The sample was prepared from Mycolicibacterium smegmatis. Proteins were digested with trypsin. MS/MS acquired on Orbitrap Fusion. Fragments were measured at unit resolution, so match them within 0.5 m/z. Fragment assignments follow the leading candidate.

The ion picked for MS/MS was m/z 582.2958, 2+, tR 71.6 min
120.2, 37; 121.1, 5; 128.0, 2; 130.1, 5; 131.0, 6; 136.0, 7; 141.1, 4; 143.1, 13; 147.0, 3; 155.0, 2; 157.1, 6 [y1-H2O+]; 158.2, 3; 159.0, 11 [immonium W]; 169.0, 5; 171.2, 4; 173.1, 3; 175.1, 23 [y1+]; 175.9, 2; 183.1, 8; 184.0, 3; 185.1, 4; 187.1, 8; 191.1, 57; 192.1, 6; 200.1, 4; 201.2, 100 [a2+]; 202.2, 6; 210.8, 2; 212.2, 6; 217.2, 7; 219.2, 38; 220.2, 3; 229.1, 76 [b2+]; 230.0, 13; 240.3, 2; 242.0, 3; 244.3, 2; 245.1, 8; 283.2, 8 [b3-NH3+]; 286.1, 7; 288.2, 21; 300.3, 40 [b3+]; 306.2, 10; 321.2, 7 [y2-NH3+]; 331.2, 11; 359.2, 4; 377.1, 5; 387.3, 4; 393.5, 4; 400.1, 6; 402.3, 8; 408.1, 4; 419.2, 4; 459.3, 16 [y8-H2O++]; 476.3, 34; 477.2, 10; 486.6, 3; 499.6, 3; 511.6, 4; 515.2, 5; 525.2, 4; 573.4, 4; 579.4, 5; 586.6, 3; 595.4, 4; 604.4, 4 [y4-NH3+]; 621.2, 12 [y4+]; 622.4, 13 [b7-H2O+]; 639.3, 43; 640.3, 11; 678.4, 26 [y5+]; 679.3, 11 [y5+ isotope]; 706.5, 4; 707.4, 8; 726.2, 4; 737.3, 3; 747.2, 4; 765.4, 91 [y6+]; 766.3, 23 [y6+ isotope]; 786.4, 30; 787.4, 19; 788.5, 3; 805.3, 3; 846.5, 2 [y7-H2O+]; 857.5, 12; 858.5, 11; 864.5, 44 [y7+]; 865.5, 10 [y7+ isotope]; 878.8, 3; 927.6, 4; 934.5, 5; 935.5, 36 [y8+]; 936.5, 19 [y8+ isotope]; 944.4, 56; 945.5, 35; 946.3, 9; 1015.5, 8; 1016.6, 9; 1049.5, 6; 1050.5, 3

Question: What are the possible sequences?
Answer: DLAVSGPWYR
Estimated confidence: 0.99
Other candidates: none

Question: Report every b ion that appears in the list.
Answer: b2 and b3.

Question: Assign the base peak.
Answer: m/z 201.2, ion a2+, the first 2 residues (DL), charge 1+, minus CO.